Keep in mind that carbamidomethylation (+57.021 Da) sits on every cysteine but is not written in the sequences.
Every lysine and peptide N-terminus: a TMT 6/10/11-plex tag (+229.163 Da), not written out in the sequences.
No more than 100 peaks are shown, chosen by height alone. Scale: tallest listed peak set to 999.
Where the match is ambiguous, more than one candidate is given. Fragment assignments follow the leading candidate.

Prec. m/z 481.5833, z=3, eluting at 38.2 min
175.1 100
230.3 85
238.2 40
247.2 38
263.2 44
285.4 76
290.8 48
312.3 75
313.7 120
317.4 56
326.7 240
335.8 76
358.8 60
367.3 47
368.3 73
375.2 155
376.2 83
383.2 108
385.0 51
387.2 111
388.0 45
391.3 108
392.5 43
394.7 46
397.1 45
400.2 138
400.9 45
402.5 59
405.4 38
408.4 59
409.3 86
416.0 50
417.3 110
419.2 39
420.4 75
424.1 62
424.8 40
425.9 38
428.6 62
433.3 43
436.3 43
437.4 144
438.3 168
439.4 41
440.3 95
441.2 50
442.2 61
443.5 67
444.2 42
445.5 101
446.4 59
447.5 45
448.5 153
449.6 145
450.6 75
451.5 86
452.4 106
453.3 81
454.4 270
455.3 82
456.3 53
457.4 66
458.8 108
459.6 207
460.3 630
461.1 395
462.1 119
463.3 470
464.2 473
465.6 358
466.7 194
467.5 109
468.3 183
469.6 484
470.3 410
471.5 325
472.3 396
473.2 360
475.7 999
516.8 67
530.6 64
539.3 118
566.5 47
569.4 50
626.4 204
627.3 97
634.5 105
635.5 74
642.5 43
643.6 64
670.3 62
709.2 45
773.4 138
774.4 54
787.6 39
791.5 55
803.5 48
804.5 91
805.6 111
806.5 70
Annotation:
475.7  precursor-H2O 3+
464.2  y4-H2O
472.3  b7-H2O 2+
626.4  y6
468.3  b2
773.4  y7
313.7  y6 2+
539.3  y5
387.2  y7 2+
383.2  y3
175.1  y1
627.3  y6 13C
440.3  a2
409.3  b5 2+
312.3  y2
670.3  b4
774.4  y7 13C
569.4  b3
Putative peptide: THTTM(ox)SGVAHR 0.98
Formula: C56[13C]4H100N19[15N]O19S
Calculated monoisotopic mass: 1441.7299 Da
Bonds covered: 8 of 10
Taxon: Homo sapiens
Precursor neutral mass: 1441.728 Da
Residues whose order the peaks leave open: T1-H2, G7-V8

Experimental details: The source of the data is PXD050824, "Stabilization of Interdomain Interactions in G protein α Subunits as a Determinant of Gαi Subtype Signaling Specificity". Source organism: Homo sapiens. The sample was digested using trypsin. Recorded with CID fragmentation (instrument: Orbitrap Fusion). MS2 resolution: low (0.5 m/z tolerance).